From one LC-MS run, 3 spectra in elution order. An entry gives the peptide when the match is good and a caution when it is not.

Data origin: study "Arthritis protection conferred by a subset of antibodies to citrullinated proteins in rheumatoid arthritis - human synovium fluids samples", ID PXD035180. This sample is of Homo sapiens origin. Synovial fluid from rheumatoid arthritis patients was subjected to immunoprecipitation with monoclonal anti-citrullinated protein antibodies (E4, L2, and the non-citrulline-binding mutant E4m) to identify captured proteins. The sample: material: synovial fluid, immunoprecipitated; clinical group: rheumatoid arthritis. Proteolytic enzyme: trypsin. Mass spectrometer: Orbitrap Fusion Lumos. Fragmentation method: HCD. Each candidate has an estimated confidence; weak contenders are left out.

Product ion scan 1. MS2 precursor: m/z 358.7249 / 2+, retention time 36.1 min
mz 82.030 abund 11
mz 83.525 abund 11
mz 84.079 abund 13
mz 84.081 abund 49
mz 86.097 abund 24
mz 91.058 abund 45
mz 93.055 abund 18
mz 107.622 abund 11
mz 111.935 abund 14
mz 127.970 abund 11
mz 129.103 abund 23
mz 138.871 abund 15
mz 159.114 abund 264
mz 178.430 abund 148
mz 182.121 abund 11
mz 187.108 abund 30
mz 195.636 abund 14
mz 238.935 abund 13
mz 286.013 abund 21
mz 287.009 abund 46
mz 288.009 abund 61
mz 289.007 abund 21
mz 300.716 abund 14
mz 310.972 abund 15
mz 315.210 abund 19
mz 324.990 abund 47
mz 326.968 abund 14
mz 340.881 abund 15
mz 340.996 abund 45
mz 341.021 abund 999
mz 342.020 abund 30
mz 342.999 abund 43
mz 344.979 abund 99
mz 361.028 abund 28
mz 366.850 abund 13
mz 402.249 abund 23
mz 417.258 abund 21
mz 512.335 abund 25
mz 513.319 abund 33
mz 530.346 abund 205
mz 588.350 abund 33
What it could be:
1) SVLRGGK, probability 70%
Neutral mass: 715.435 Da
Annotated peaks: 84.081 is imm K-NH3 | 86.097 is imm L/I | 129.103 is y1-H2O | 159.114 is a2 | 187.108 is b2 | 315.210 is y6^2+ | 417.258 is y4 | 513.319 is b5 | 530.346 is y5

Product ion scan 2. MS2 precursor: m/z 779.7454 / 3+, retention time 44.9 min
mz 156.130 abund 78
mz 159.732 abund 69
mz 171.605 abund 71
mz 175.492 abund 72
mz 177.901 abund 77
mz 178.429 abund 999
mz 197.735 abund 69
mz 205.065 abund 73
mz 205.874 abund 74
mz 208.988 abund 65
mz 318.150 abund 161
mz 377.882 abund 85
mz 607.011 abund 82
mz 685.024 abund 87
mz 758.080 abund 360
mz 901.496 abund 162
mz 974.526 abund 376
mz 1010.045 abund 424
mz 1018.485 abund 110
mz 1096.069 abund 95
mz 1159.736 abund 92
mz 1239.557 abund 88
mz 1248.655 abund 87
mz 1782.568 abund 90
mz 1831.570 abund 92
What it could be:
1) M(+15.99)GLAFESTKSTSPPKQAEAVLK at M+1, probability 60%
Neutral mass: 2336.214 Da (M+1 peak)
Annotated peaks: 205.065 is b2 | 318.150 is b3 | 758.080 is prec-CH4SO^3+ | 974.526 is y18^2+ | 1010.045 is y19^2+ | 1239.557 is b12-NH3

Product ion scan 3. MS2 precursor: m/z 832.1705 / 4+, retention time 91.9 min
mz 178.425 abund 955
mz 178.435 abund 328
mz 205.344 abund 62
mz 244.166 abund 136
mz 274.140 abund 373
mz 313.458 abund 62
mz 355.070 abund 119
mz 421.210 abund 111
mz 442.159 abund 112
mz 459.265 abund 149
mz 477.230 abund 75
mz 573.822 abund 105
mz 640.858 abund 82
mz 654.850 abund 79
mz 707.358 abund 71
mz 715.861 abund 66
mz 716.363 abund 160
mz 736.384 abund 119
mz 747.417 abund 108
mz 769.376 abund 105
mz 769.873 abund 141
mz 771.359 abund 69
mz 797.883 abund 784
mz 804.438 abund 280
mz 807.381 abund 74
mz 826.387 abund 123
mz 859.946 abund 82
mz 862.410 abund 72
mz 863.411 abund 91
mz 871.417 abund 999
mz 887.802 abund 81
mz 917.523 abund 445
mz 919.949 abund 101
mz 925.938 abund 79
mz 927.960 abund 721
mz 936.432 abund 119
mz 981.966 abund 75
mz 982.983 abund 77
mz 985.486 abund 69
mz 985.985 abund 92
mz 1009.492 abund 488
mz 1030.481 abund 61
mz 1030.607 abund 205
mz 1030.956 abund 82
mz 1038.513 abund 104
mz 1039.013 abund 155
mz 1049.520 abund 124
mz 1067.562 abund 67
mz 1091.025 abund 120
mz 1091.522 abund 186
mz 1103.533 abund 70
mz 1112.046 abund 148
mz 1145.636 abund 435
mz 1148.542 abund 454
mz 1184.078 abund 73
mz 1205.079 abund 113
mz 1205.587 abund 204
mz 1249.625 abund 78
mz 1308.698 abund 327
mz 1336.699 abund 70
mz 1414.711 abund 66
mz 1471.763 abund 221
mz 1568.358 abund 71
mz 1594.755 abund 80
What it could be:
1) SRVYLQGLIDC(+57.02)YLFGNSSTVLEDSKSNEK at M+3, probability 90%
Elemental formula: C144H228N38O50S; Calculated monoisotopic mass: 3321.6187 Da; Neutral mass: 3324.653 Da (M+3 peak); Order not fixed by the main ion series: S1-Q6, N16-S18, T19-V20, D23-K25, S26-K29
Annotated peaks: 459.265 is b8^2+ | 477.230 is y4 | 747.417 is b6 | 769.376 is y14^2+ | 769.873 is y14^2+ M+1 | 797.883 is y15^2+ | 804.438 is b7 | 807.381 is y7 | 862.410 is y16-H2O^2+ | 871.417 is y16^2+ | 917.523 is b8 | 927.960 is y17^2+ | 936.432 is y8 | 985.486 is b17-NH3^2+ | 985.985 is b17-NH3^2+ M+1 | 1009.492 is y18^2+ | 1030.607 is b9 | 1049.520 is y9 | 1145.636 is b10 | 1249.625 is y11 | 1414.711 is b25-H2O^2+ | 1594.755 is y15